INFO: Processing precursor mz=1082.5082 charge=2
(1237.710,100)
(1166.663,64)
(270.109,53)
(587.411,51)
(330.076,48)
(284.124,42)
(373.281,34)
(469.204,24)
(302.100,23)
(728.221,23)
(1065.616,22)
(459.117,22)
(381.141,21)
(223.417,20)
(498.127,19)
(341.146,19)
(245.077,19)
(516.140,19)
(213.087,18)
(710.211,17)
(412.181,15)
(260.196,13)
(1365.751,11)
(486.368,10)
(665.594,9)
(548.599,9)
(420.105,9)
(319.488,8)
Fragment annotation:
- 260.196: y2 +LK
- 373.281: y3 +L
- 486.368: y4 +L
- 587.411: y5 +T
- 1065.616: y9
- 1166.663: y10 +T
- 1237.710: y11 +A
- 1365.751: y12 +Q
- 330.076: b3 +C[Pyro-carbamidomethyl]AD
- 459.117: b4 +E
- 516.140: b5 +G
- 728.221: b7 +PD
- 498.127: b5-H2O
- 710.211: b7-H2O
- 213.087: int(PD)
- 245.077: int(DE)
- 270.109: int(GPD)
- 284.124: int(EGP)
- 302.100: int(DEG)
- 341.146: int(GPDA)
- 412.181: int(PDAQ)
Best candidate: C[Pyro-carbamidomethyl]ADEGPDAQATSDYITLLLK (leaning, 70%)
Observed mass: 2163.002 Da

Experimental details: Source organism: Nitrososphaera viennensis EN76. Recorded for this sample: strain: EN76; material: cells; treatment: copper limitation (TETA chelator); time: 13 days; extract: TRIzol protein extract. The digest was prepared with trypsin. Tandem mass spectra were obtained on Q Exactive Plus. Fragment m/z values are singly charged equivalents where a charge could be assigned, and as recorded otherwise.